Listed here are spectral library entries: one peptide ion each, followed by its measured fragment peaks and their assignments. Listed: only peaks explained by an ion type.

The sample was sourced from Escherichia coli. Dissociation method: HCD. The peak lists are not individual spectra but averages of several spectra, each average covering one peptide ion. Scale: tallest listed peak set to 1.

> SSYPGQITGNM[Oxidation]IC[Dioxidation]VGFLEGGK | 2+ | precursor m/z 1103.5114
[
101.072 / 0.072 "imm. Q"
129.102 / 0.122 "y1-H2O+"
136.076 / 0.505 "imm. Y"
147.113 / 0.114 "y1+"
204.134 / 0.103 "y2+"
261.156 / 0.620 "y3+"
283.141 / 1.000 "internal PGQ"
320.124 / 0.168 "b3-H2O+"
372.187 / 0.102 "y4-H2O+"
390.198 / 0.419 "y4+"
396.225 / 0.369 "internal PGQI"
446.203 / 0.075 "internal YPGQ"
497.272 / 0.134 "internal PGQIT"
503.281 / 0.377 "y5+"
602.259 / 0.154 "b6-H2O+"
620.268 / 0.117 "b6+"
650.350 / 0.125 "y6+"
707.372 / 0.743 "y7+"
715.336 / 0.126 "b7-H2O+"
806.436 / 0.292 "y8+"
816.386 / 0.065 "b8-H2O+"
]
Match confidence: firm, 99%

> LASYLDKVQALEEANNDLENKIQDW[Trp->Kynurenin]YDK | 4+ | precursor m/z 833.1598
[
129.102 / 0.271 "y1-H2O+"
136.076 / 0.186 "imm. Y"
147.113 / 0.153 "y1+"
157.134 / 1.000 "a2+"
185.129 / 0.891 "b2+"
223.108 / 0.249 "internal SY-CO"
244.130 / 0.136 "y2-H2O+"
251.102 / 0.174 "internal SY"
262.140 / 0.232 "y2+"
272.160 / 0.218 "b3+"
425.203 / 0.150 "y3+"
615.277 / 0.261 "y4+"
712.289 / 0.164 "y5-H2O+"
728.362 / 0.131 "y11++"
730.302 / 0.252 "y5+"
858.360 / 0.214 "y6+"
899.921 / 0.168 "y14++"
900.418 / 0.275 "y14++ isotope"
935.435 / 0.314 "y15++"
965.809 / 0.124 "y24+++"
966.138 / 0.252 "y24+++ isotope"
971.449 / 0.195 "y7+"
999.957 / 0.255 "y16++"
1000.453 / 0.379 "y16++ isotope"
1049.168 / 0.418 "y26+++"
1049.500 / 0.969 "y26+++ isotope"
1055.969 / 0.130 "y17-NH3++"
1064.477 / 0.403 "y17++"
1072.848 / 0.131 "y27+++"
1073.179 / 0.296 "y27+++ isotope"
1121.020 / 0.181 "y18++"
1156.553 / 0.149 "y19++"
1157.040 / 0.252 "y19++ isotope"
1157.526 / 0.163 "y19++ 2nd isotope"
1213.579 / 0.138 "y9+"
1220.575 / 0.142 "y20++"
]
Match confidence: firm, 99%

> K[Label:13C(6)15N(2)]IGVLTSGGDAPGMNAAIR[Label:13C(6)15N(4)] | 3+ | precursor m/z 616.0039
[
104.053 / 0.151 "imm. M"
115.050 / 0.064 "internal GG"
127.086 / 0.129 "internal PG-CO"
129.102 / 0.127 "internal GV-CO"
145.060 / 0.080 "internal SG"
155.081 / 0.436 "internal PG"
157.097 / 0.063 "internal GV"
158.092 / 0.059 "internal NA-CO"
171.076 / 0.066 "internal TS-H2O"
185.127 / 0.628 "y1+"
186.087 / 0.077 "internal NA"
189.086 / 0.062 "internal TS"
197.128 / 0.054 "internal LT-H2O"
202.082 / 0.063 "internal SGG"
215.138 / 0.082 "internal LT"
222.205 / 0.069 "a2+"
230.076 / 0.065 "internal GGD"
257.124 / 0.084 "internal NAA"
286.122 / 0.076 "internal PGM"
298.210 / 0.096 "y2+"
317.108 / 0.107 "internal SGGD"
369.247 / 0.161 "y3+"
371.227 / 0.055 "internal GVLT"
378.294 / 0.114 "a4+"
400.164 / 0.123 "internal PGMN"
406.289 / 0.089 "b4+"
420.224 / 0.174 "y8++"
440.284 / 0.222 "y4+"
491.378 / 0.088 "a5+"
519.373 / 0.109 "b5+"
537.300 / 0.090 "y5-NH3+"
554.327 / 0.455 "y5+"
685.367 / 0.274 "y6+"
742.389 / 1.000 "y7+"
839.441 / 0.885 "y8+"
936.522 / 0.221 "b10+"
]
Match confidence: firm, 99%